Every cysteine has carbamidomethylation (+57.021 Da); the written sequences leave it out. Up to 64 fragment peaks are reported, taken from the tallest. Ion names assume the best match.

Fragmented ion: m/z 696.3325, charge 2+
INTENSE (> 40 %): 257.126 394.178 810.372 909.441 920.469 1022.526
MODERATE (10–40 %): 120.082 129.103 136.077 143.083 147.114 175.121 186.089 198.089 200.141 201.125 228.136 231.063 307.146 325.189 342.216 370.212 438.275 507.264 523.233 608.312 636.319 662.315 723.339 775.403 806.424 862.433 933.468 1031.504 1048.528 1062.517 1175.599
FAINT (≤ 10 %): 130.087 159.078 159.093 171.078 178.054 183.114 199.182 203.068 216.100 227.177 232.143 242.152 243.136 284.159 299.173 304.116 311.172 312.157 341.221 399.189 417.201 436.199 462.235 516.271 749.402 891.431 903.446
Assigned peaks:
175.12  y1 +R
436.20  y3 +TC
523.23  y4 +S
636.32  y5 +L
749.40  y6 +L
806.42  y7 +G
920.47  y8 +N
1048.53  y9 +Q
231.06  b2 +DD
903.45  y8-17
1031.50  y9-17
203.07  a2
Suggested sequence: DDLQNGLLSTCR
ID confidence: 99%
Mods: only the fixed ones; Chemical formula: C55H94N18O22S; Mass error: -0.5 ppm; Intensity explained: 18%; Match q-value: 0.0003; Protein match: Pleckstrin homology domain-containing family A member 5 (PLEKHA5, Q9HAU0); Residues: 695-706; Neutral mass: 1390.650 Da; Order not fixed by the main ion series: T10-C11

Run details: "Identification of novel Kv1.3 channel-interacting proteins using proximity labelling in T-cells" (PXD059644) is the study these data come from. The sample was prepared from Homo sapiens. Conditions of this sample: strain: Jurkat clone E6-1; material: cells; medium: RPMI-1640 with 10% FBS. Cleavage enzyme: trypsin. What were the spectra measured on? Q Exactive. These are deconvoluted peaks, so an ion of higher charge, the precursor included, can appear at its 1+ m/z.